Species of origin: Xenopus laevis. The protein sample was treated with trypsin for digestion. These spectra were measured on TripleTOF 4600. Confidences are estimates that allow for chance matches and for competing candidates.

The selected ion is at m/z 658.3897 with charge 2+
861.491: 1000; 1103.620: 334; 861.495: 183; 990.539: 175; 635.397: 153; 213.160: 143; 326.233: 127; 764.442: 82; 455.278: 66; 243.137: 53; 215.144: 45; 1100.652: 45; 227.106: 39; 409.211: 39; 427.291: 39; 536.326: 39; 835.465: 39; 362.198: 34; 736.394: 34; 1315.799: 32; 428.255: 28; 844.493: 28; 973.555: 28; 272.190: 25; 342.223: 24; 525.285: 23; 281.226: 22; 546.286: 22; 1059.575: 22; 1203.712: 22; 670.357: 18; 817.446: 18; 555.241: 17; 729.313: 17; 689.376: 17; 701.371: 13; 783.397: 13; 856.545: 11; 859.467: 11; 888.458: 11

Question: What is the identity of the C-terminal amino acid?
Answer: Arginine, R.

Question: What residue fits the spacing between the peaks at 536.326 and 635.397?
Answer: The residue mass of valine (V) is 99.068, which matches the gap of 99.071.

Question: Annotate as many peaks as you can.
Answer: y4 at 536.326; y5 at 635.397; y6 at 764.442; y7 at 861.491; y8 at 990.539; y9 at 1103.620; b2 at 213.160; internal-EP at 227.106; internal-LE at 243.137

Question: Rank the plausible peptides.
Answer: LVLEPEVTFLR
P(correct): 99%

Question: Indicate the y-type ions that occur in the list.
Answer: y4, y5, y6, y7, y8 and y9.

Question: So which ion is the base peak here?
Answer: The peak at m/z 861.491 comes from y7, that is, the last 7 residues (PEVTFLR), charge 1+.

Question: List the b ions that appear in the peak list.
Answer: b2.